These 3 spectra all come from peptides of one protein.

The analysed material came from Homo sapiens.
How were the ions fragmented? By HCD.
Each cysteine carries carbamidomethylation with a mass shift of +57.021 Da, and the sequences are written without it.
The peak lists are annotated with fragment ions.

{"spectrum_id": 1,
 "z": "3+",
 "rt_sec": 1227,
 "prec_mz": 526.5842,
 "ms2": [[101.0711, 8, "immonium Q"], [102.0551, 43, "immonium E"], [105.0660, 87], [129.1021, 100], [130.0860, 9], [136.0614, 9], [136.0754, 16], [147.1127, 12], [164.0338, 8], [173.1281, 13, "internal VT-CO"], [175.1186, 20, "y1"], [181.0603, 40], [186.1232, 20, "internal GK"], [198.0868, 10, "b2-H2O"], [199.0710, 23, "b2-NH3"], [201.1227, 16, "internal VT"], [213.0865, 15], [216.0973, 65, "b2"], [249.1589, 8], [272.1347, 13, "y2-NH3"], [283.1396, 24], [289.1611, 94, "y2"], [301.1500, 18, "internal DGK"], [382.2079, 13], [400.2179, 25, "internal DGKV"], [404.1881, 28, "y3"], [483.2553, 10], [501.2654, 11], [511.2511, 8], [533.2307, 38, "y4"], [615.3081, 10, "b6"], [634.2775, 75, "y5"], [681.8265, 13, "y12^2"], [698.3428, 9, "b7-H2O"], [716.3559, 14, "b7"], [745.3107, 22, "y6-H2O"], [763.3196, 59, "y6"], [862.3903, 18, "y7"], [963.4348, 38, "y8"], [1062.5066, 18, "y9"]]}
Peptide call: SQDGKVTVETEDNR
Conf.: 99%

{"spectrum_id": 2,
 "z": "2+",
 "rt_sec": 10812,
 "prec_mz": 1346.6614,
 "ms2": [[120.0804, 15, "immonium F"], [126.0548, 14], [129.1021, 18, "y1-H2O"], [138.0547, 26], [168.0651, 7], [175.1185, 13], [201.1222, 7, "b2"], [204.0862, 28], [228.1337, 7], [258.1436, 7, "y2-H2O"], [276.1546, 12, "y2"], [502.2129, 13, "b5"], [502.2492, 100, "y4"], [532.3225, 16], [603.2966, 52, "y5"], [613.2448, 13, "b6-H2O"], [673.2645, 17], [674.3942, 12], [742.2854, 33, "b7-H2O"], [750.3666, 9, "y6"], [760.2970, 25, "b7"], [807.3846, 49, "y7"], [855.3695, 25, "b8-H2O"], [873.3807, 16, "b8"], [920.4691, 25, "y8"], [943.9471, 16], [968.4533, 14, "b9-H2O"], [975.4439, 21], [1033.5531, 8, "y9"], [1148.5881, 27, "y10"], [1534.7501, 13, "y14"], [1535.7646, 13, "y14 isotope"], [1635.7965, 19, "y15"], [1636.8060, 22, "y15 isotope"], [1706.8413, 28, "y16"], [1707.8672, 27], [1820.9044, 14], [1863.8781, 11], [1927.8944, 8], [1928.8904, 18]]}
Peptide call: SIDDAEELLATDSAIDILGFTPEEK
Conf.: 99%

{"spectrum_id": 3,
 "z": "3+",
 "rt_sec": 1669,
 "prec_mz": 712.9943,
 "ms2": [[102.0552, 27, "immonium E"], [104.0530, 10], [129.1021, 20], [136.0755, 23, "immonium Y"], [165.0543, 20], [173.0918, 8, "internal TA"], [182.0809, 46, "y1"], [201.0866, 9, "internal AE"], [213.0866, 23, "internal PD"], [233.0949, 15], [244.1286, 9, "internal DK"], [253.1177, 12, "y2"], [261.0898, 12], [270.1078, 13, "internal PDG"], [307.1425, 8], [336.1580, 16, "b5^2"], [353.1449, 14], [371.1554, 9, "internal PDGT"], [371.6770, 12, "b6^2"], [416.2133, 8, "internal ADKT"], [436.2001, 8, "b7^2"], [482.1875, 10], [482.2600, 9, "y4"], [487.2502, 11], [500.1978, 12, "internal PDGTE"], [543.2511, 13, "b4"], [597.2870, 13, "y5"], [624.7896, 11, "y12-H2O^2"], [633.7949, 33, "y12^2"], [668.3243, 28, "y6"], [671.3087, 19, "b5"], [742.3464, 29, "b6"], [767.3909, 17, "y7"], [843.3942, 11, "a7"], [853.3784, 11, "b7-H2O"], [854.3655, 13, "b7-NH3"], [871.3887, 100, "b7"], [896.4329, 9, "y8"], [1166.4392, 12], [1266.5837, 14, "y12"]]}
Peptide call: QREEQAEPDGTEVADKTAY
Conf.: 99%

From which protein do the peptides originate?
Myosin-3 (MYH3, P11055).